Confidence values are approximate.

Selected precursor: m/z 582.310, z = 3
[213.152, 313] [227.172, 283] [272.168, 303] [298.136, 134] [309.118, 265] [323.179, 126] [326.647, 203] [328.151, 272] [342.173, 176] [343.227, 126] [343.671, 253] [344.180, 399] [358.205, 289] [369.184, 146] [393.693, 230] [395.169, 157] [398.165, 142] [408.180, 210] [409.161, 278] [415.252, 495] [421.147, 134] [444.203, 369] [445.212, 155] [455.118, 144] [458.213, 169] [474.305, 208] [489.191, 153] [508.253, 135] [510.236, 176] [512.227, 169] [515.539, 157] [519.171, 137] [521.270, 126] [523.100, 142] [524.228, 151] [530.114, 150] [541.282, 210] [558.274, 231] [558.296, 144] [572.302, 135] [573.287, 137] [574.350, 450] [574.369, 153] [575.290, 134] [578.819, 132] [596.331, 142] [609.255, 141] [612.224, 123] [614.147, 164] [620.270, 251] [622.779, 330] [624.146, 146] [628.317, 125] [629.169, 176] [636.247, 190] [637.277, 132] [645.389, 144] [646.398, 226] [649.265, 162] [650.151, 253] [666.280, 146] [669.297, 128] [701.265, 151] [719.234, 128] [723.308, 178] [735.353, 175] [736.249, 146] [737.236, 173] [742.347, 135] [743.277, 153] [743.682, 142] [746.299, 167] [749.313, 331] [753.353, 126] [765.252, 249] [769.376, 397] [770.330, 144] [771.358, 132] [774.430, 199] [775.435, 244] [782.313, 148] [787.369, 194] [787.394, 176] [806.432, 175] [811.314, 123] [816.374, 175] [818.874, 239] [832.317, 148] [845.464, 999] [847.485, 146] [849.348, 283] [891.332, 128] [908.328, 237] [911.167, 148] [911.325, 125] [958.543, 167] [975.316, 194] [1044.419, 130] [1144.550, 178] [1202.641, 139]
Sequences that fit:
- ETLVENTIAEATAAAIK - 90%
Elemental formula: C75H129N19O28
Share of listed intensity explained: 17%
Measured neutral mass: 1743.908 Da
What each peak is: 344.180 = b3 | 572.302 = b5 | 574.350 = y6 | 578.819 = y12-NH3 2+ | 645.389 = y7 | 669.297 = b6-NH3 | 769.376 = b7-H2O | 774.430 = y8 | 787.394 = b7 | 845.464 = y9 | 958.543 = y10

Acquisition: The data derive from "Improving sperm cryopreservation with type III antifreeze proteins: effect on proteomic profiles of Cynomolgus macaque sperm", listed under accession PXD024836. Sample conditions: organism: Macaca fascicularis; material: sperm. Protein cleavage by trypsin. Instrument of acquisition: timsTOF Pro.